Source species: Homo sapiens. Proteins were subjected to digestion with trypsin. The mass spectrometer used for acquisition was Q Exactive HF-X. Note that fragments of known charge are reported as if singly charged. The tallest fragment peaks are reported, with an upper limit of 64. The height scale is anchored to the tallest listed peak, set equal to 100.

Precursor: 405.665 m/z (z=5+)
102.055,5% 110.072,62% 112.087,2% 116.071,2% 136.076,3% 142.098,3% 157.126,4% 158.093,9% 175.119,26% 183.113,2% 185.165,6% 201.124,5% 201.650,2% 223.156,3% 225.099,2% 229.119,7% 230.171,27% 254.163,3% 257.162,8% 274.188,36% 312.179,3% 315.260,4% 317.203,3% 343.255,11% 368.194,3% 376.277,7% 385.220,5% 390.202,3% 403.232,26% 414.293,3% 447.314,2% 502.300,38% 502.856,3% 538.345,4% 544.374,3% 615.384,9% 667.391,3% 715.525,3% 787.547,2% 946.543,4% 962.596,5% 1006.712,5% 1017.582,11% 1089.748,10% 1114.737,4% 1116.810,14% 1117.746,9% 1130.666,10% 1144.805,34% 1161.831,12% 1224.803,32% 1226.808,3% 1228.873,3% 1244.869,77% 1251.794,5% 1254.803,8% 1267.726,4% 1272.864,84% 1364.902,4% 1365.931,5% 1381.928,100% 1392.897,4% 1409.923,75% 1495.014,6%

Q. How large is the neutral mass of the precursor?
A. 2023.289 Da, found by subtracting 1.00728 from the m/z and multiplying the difference by 5.

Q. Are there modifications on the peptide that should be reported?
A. Yes, specifically a TMT 6/10/11-plex tag on the N-terminus, a TMT 6/10/11-plex tag on K3 and a TMT 6/10/11-plex tag on K4.

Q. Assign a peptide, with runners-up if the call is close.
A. [TMT6plex]-SIK[TMT6plex]K[TMT6plex]QHLVEVR (99%)

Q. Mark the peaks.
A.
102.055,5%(imm(E)) 110.072,62%(imm(H)) 112.087,2%(imm(R-NH3)) 116.071,2%(n/a) 136.076,3%(n/a) 142.098,3%(n/a) 157.126,4%(n/a) 158.093,9%(y1-NH3) 175.119,26%(y1) 183.113,2%(n/a) 185.165,6%(n/a) 201.124,5%(internal VE-CO) 201.650,2%(n/a) 223.156,3%(n/a) 225.099,2%(n/a) 229.119,7%(internal VE) 230.171,27%(tag ion) 254.163,3%(n/a) 257.162,8%(y2-NH3) 274.188,36%(y2) 312.179,3%(n/a) 315.260,4%(n/a) 317.203,3%(b1) 343.255,11%(n/a) 368.194,3%(n/a) 376.277,7%(n/a) 385.220,5%(y3-H2O) 390.202,3%(n/a) 403.232,26%(y3) 414.293,3%(n/a) 447.314,2%(n/a) 502.300,38%(y4) 502.856,3%(n/a) 538.345,4%(n/a) 544.374,3%(n/a) 615.384,9%(y5) 667.391,3%(n/a) 715.525,3%(internal K[TMT6plex]K[TMT6plex]) 787.547,2%(b3) 946.543,4%(n/a) 962.596,5%(n/a) 1006.712,5%(n/a) 1017.582,11%(n/a) 1089.748,10%(n/a) 1114.737,4%(n/a) 1116.810,14%(a4) 1117.746,9%(n/a) 1130.666,10%(n/a) 1144.805,34%(b4) 1161.831,12%(n/a) 1224.803,32%(n/a) 1226.808,3%(n/a) 1228.873,3%(n/a) 1244.869,77%(a5) 1251.794,5%(n/a) 1254.803,8%(n/a) 1267.726,4%(n/a) 1272.864,84%(b5) 1364.902,4%(n/a) 1365.931,5%(n/a) 1381.928,100%(a6) 1392.897,4%(b6-NH3) 1409.923,75%(b6) 1495.014,6%(n/a)

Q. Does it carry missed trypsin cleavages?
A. Yes, 2: after K3 and K4.

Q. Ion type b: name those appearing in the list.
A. b1, b3, b4, b5 and b6.